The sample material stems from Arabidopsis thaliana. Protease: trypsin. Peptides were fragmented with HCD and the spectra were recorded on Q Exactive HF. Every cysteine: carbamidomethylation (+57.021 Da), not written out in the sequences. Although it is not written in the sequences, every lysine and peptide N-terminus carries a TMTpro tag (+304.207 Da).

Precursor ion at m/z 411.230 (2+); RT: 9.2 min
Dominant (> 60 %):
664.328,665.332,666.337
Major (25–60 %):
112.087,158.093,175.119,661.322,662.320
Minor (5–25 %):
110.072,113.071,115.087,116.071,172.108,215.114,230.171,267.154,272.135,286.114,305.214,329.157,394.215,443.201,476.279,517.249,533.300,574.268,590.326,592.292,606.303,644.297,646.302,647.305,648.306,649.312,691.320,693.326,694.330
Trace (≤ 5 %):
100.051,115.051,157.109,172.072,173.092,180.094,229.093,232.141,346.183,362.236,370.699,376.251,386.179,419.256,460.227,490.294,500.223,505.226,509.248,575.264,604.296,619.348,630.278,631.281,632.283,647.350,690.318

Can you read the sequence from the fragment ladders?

Precursor (2+) at m/z 411.230: neutral mass 820.445 Da.

Here is the y series, read from the C-terminus and starting from water plus a proton (19.018):
y1 175.119: +156.101 = R
y2 232.141: +57.022 = G
y? 346.183: +114.042 = a mass that would fit N, or G + G
y? 460.227: +114.044 = a mass that would fit N, or G + G
MH+ minus the last y ion: 361.23 = G with the terminal +304.21

The b series is read from the N-terminus and starts from a proton (1.007):
b1 362.236: +361.229 = G with the terminal +304.21
b2 419.256: +57.020 = G
b3 476.279: +57.023 = G
b4 533.300: +57.021 = G
b5 590.326: +57.026 = G
b6 647.350: +57.024 = G
Taking water and the last b ion from MH+ leaves 156.09 = R

Peptide matched to the spectrum: GGGGGGR, computed mass 820.448 Da.

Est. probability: 0.99
Fragment ions:
  175.119 y1 +R
  232.141 y2 +G
  346.183 y4 +GG
  460.227 y6 +GG
  362.236 b1 +G
  419.256 b2 +G
  476.279 b3 +G
  533.300 b4 +G
  590.326 b5 +G
  647.350 b6 +G
  157.109 y1-H2O
  158.093 y1-NH3
  215.114 y2-NH3
  272.135 y3-NH3
  329.157 y4-NH3
  386.179 y5-NH3
  443.201 y6-NH3
  619.348 a6
  172.072 internal GGG
  229.093 internal GGGG
  112.087 imm R-NH3
  305.214 intact tag